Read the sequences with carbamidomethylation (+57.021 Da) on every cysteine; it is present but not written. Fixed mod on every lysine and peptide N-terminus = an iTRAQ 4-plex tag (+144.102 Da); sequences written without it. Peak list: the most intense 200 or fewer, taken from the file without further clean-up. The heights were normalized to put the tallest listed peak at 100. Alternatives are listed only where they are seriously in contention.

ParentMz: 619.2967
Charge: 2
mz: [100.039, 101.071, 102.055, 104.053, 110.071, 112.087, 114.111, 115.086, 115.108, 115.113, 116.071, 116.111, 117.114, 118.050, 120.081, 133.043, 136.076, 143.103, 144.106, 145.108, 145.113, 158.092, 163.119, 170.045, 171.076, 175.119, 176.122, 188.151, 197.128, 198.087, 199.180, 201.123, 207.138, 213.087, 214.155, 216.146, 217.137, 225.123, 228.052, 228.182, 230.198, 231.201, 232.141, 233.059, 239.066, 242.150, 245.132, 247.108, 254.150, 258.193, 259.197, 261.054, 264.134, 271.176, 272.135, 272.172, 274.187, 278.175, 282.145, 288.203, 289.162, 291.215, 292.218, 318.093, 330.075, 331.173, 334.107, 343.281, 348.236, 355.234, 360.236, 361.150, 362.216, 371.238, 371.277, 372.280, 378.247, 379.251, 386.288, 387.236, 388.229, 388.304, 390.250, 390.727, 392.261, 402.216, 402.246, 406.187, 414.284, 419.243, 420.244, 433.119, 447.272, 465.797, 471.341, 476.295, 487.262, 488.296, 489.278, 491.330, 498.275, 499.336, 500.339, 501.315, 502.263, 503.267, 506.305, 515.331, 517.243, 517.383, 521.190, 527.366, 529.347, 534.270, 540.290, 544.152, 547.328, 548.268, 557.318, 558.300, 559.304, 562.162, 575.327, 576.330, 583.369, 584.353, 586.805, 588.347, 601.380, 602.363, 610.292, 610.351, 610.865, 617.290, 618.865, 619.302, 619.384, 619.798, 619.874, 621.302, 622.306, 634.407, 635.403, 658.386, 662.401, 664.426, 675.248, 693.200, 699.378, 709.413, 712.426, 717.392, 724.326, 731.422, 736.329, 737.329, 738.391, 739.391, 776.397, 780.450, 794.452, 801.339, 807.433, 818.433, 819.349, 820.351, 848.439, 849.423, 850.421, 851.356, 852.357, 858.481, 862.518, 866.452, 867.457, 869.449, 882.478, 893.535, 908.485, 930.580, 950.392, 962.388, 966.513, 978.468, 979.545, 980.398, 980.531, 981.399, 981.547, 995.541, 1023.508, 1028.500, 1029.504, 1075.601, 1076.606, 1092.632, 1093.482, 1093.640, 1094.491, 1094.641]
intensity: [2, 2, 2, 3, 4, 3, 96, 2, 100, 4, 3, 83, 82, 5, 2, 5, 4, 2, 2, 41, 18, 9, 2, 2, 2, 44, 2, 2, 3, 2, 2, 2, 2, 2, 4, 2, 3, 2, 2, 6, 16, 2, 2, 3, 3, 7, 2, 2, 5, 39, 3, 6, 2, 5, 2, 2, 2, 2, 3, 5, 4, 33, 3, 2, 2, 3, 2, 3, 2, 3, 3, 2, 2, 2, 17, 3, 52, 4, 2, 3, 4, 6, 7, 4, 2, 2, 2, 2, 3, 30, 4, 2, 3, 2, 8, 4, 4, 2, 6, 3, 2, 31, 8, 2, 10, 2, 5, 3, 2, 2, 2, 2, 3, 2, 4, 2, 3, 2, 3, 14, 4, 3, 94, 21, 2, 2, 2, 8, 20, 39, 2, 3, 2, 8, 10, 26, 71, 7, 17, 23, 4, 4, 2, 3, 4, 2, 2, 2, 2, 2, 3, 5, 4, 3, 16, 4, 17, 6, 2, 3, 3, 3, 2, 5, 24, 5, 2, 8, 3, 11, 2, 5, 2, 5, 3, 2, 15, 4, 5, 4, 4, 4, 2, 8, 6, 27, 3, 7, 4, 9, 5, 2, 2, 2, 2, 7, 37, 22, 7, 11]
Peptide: IEDDSDMIR
Chance of being right: 99%
Not ruled out: none found
PTMs: only the fixed ones
Theoretical neutral mass: 1236.5778 Da
Precursor mass error: +0.8 ppm
Matched intensity: 42%
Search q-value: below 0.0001
Protein match: Syntaxin-binding protein 3 (Stxbp3, Q60770)
Residues: 432-440
Fragment assignments:
m/z 102.055: imm E
m/z 104.053: imm M
m/z 112.087: imm R-NH3
m/z 114.111: reporter ion
m/z 115.108: reporter ion
m/z 115.113: reporter ion
m/z 116.111: reporter ion
m/z 117.114: reporter ion
m/z 145.108: intact tag
m/z 158.092: y1-NH3+
m/z 175.119: y1+
m/z 176.122: y1+ iso1
m/z 230.198: a1+
m/z 231.201: a1+ iso1
m/z 258.193: b1+
m/z 259.197: b1+ iso1
m/z 271.176: y2-NH3+
m/z 288.203: y2+
m/z 318.093: internal-DDS
m/z 334.107: internal-SDM
m/z 387.236: b2+
m/z 402.216: y3-NH3+
m/z 419.243: y3+
m/z 420.244: y3+ iso1
m/z 433.119: internal-DDSD
m/z 502.263: b3+
m/z 503.267: b3+ iso1
m/z 517.243: y4-NH3+
m/z 534.270: y4+
m/z 610.292: precursor-H2O++
m/z 617.290: b4+
m/z 621.302: y5+
m/z 622.306: y5+ iso1
m/z 736.329: y6+
m/z 737.329: y6+ iso1
m/z 801.339: b6-H2O+
m/z 819.349: b6+
m/z 820.351: b6+ iso1
m/z 851.356: y7+
m/z 852.357: y7+ iso1
m/z 950.392: b7+
m/z 962.388: y8-H2O+
m/z 980.398: y8+
m/z 981.399: y8+ iso1

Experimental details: The material is from Mus musculus. Sample conditions: material: sperm; itraq mix: Cmtm4 knockout and wild type. Digestion: trypsin. Instrument for these spectra: Q Exactive.